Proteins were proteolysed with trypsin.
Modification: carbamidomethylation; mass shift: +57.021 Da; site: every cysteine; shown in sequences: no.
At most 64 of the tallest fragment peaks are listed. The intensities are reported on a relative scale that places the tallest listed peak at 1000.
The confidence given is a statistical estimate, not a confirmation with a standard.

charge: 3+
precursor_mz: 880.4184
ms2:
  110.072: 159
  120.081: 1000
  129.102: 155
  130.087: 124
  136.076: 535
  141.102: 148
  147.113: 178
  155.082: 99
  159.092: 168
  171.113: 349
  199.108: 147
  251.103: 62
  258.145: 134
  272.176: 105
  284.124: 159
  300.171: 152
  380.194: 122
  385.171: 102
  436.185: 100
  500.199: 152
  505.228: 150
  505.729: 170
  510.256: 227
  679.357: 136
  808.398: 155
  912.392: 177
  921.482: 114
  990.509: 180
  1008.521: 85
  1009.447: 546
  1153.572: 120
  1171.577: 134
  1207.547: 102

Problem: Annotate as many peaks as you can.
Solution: 110.072 (H immonium) | 120.081 (F immonium) | 129.102 (y1-H2O) | 130.087 (y1-NH3) | 136.076 (Y immonium) | 147.113 (y1) | 155.082 (int PG) | 159.092 (W immonium) | 171.113 (int PT-CO) | 199.108 (int PT) | 251.103 (int SY) | 258.145 (y2-H2O) | 272.176 (a2) | 284.124 (int PGE) | 300.171 (b2) | 380.194 (int LQ[Deamidated]H) | 385.171 (int TPGE) | 500.199 (int PGETD) | 505.228 (y9^2) | 505.729 (y9^2 M+1) | 510.256 (y4) | 679.357 (b5) | 808.398 (b6) | 912.392 (y8) | 921.482 (b7) | 990.509 (b8-H2O) | 1008.521 (b8) | 1009.447 (y9) | 1153.572 (b9-H2O) | 1171.577 (b9) | 1207.547 (y11)

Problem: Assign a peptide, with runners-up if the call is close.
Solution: LWLQ[Deamidated]HELSYFNPTPGETDAYEK
ID confidence: strong

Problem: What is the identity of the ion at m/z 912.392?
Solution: Ion: y8. m/z: 912.392. Corresponds to the last 8 residues (GETDAYEK), charge 1+.

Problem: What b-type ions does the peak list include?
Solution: b2, b5, b6, b7, b8 and b9.